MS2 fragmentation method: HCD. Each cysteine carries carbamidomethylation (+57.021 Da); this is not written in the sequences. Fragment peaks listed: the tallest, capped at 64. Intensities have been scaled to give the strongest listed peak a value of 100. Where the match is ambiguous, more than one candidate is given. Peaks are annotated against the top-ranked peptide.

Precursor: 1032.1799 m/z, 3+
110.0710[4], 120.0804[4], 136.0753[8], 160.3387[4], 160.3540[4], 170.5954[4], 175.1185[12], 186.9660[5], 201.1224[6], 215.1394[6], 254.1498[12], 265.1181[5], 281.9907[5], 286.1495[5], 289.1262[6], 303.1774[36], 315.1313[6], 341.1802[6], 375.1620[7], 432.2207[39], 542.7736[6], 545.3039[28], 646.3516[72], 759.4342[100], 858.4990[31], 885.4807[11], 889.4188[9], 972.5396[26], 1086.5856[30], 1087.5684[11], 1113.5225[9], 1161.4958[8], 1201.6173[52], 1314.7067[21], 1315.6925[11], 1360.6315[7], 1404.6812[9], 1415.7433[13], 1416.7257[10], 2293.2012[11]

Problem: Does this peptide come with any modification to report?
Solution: The answer is no.

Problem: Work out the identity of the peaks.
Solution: 175.12 [y1 +R]; 303.18 [y2 +Q]; 432.22 [y3 +E]; 545.30 [y4 +L]; 646.35 [y5 +T]; 759.43 [y6 +L]; 858.50 [y7 +V]; 972.54 [y8 +N]; 1086.59 [y9 +N]; 1201.62 [y10 +D]; 1314.71 [y11 +L]; 1415.74 [y12 +T]; 1113.52 [b11]; 286.15 [y2-NH3]; 254.15 [b3-H2O]; 341.18 [b4-H2O]; 201.12 [int(IS)]; 215.14 [int(TI)]; 265.12 [int(YT)]; 110.07 [H immonium]; 120.08 [F immonium]; 136.08 [Y immonium]

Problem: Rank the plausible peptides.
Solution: {"GTISSASFHPQQFQYTLDNNVLTLEQR": 0.99}

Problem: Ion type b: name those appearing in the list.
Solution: b11.

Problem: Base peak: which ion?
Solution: Identity of m/z 759.4342: y6 - the last 6 residues (LTLEQR), charge 1+.